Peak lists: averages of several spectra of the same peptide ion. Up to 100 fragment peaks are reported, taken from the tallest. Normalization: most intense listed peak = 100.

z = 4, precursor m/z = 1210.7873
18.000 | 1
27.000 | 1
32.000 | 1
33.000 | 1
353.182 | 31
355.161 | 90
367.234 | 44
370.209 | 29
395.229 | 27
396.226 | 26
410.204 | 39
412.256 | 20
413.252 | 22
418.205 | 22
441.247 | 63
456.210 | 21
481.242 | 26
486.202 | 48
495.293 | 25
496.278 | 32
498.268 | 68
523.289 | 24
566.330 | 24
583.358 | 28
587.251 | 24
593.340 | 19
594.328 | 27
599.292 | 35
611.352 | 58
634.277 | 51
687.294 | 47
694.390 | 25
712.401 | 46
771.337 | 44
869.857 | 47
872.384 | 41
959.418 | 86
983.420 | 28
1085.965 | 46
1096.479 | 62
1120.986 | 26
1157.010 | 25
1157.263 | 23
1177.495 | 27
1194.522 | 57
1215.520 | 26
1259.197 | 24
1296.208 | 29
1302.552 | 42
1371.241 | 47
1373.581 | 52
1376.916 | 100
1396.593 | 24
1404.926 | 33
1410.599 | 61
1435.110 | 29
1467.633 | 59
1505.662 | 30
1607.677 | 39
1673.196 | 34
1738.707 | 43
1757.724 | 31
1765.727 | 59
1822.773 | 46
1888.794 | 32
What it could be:
1. AQQLGITPEQMIGEMSQEHQTDFAGFNISYDNYHSTHSEENR, probability 0.90
Modified residues: none
Formula: C205H303N59O74S2
Matched intensity: 65%
Source protein: Methionine--tRNA ligase (metG, P00959)
Location: 63-104
Residues whose order the peaks leave open: A1-L4, P8-I12, G13-E18, H19-Q20, T21-D22, A24-F26, N27-I28, S29-D31, N32-Y33, S38-E39, E40-R42
Peak labels:
mz,ion
355.16,internal PEQ
370.21,internal QQL
412.26,internal QLGI
413.25,a4+
418.21,y3+
441.25,b4+
456.21,internal TPEQ
481.24,b5-NH3+
486.20,internal PEQM
498.27,b5+
583.36,a6+
593.34,b6-H2O+
594.33,b6-NH3+
599.29,internal PEQMI
611.35,b6+
634.28,y5+
687.29,y11++
694.39,b7-H2O+
712.40,b7+
771.34,y6+
869.86,y14++
872.38,y7+
959.42,y8+
983.42,y16++
1096.48,y9+
1120.99,y19++
1177.50,y30+++
1194.52,y20++
1302.55,y22++
1373.58,y11+
1376.92,y35+++
1410.60,y36+++
1435.11,y24++
1738.71,y14+
1765.73,y30++

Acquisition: organism=Escherichia coli. Fragment ions were generated by HCD.